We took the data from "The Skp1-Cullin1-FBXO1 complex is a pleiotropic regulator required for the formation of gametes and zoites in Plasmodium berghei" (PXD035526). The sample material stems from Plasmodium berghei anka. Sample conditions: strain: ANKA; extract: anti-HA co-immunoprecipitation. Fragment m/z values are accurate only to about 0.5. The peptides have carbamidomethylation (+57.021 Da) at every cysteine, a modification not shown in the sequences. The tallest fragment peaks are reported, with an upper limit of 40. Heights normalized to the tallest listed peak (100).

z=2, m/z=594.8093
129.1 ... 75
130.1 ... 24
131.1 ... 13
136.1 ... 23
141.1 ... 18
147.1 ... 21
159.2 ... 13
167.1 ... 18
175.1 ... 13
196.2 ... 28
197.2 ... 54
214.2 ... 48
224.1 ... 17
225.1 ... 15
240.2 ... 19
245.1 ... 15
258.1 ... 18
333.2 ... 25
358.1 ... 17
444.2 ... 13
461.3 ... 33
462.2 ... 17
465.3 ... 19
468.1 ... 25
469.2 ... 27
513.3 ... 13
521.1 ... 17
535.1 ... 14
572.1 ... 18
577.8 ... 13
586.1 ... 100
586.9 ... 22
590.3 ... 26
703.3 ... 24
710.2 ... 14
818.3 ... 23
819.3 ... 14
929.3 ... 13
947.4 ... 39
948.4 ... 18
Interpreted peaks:
- y1+, 147.1
- y6+, 703.3
- y7+, 818.3
- y8+, 947.4
- b8+, 929.3
- y1-H2O+, 129.1
- b2-H2O+, 224.1
- b4-H2O+, 468.1
- b4-NH3+, 469.2
- a2+, 214.2
- y3-NH3+ or b6++, 358.1
- b8++ or y8-H2O++, 465.3
- prec-H2O++, 586.1
- y7+ isotope, 819.3
- y8+ isotope, 948.4
Proposed peptide: KLEDNDVN[Deamidated]IK
Confidence in the match: 0.70
Other candidates: KLEDN[Deamidated]DVNIK (0.30)